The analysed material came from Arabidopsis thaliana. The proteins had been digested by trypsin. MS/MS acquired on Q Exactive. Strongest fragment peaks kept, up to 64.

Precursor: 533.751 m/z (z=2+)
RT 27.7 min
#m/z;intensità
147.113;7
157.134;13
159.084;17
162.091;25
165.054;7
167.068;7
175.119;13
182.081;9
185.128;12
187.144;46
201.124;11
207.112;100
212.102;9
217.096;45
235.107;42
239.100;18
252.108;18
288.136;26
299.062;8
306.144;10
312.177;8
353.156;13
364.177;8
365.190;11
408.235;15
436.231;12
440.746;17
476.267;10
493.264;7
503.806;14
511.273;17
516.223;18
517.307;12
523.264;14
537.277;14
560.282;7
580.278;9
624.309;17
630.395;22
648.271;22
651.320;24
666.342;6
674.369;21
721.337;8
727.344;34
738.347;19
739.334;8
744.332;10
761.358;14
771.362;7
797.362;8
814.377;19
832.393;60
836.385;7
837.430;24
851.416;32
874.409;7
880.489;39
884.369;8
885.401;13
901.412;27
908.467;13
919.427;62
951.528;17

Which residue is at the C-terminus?
Y, tyrosine.

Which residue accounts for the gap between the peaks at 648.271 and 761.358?
For a gap of 113.087, the match is leucine or isoleucine (L/I), with residue mass 113.084.

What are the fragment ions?
182.081 (y1) | 648.271 (y5) | 761.358 (y6) | 832.393 (y7) | 919.427 (y8) | 235.107 (b2) | 306.144 (b3) | 516.223 (y4-18) | 744.332 (y6-17) | 814.377 (y7-18) | 901.412 (y8-18) | 217.096 (b2-18) | 288.136 (b3-18) | 207.112 (a2) | 353.156 (internal NHT) | 365.190 (internal LNH) | 436.231 (internal ALNH)

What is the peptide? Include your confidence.
FSALNHTNY (confidence 0.99)

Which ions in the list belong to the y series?
y1, y5, y6, y7 and y8.

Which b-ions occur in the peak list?
b2 and b3.

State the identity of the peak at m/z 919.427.
The ion y8 gives the peak at m/z 919.427; it corresponds to the last 8 residues (SALNHTNY), charge 1+.